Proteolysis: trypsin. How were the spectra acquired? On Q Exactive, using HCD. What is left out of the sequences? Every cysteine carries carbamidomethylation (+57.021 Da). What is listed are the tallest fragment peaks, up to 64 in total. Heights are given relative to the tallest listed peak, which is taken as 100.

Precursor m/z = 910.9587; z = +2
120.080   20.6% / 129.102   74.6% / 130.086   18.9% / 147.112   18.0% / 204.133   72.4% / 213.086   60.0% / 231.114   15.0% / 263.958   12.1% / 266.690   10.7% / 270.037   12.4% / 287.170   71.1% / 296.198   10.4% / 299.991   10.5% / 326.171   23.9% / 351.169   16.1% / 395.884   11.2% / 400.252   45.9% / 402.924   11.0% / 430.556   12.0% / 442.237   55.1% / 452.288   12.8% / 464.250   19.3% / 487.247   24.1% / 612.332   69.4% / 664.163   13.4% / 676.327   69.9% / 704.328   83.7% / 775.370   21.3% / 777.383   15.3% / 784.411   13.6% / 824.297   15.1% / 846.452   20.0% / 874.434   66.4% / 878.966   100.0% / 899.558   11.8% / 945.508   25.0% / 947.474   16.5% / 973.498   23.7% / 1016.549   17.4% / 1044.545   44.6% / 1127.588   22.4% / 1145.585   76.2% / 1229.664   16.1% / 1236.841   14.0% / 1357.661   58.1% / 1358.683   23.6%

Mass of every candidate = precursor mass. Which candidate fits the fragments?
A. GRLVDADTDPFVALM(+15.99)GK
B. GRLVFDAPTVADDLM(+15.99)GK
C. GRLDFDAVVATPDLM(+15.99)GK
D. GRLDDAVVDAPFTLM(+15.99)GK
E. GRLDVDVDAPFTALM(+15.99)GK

It is C, GRLDFDAVVATPDLM(+15.99)GK.

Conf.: 99%
Identified fragments: y1 = 147.112, y2 = 204.133, y3 = 351.169, y4 = 464.250, y6 = 676.327, y7 = 777.383, y9 = 947.474, b4 = 442.237, b6 = 704.328, b7 = 775.370, b8 = 874.434, b9 = 973.498, b9²⁺ = 487.247, b10 = 1044.545, b11 = 1145.585, b13 = 1357.661, y1-H2O = 129.102, y1-NH3 = 130.086, y3-CH4SO = 287.170, y4-CH4SO = 400.252, y6-CH4SO = 612.332, y8-CH4SO = 784.411, b11-H2O = 1127.588, a9 = 945.508, a10 = 1016.549, int(PD) = 213.086, int(PDL) = 326.171, immonium F = 120.080